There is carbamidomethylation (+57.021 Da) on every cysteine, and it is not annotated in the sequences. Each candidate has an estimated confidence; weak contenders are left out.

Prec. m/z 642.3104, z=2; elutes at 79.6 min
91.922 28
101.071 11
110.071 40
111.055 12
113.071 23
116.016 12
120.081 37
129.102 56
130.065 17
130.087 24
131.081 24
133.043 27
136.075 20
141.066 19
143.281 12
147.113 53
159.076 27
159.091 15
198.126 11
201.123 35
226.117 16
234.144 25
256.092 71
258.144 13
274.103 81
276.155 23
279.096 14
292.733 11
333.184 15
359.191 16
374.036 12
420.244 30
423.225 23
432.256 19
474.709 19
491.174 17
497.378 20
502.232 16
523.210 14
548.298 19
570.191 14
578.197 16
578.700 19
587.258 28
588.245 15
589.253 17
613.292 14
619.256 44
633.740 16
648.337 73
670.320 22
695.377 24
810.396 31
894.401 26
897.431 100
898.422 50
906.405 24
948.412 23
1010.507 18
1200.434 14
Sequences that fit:
#1 ASDLSDFQSVSK - 99%
Mods: none
Formula: C54H86N14O22
Calculated monoisotopic mass: 1282.6041 Da
Mass error: +1.7 ppm
From protein: Oxidative stress-responsive serine-rich protein 1 (OSER1, Q9NX31)
Location: 179-190
Organism: Homo sapiens
Residues whose order the peaks leave open: A1-S2, S9-V10
What each peak is:
101.07: Q immonium
120.08: F immonium
129.10: y1-H2O
130.09: y1-NH3
131.08: a2
141.07: b2-H2O
147.11: y1
159.08: b2
234.14: y2
256.09: b3-H2O
274.10: b3
420.24: y4
548.30: y5
695.38: y6
810.40: y7
897.43: y8
1010.51: y9

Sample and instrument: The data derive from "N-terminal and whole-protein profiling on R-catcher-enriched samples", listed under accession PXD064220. Sample organism: Homo sapiens. The sample: material: cell line lysate, R-catcher-enriched proteins; treatment: R-catcher pull-down (N-terminal arginylation binder); extract: whole-protein tryptic digest, high-pH RPLC fractionated; fraction: high-pH fraction 05. Proteolysis was carried out with trypsin. Instrument used: Q Exactive. Fragmentation used: HCD.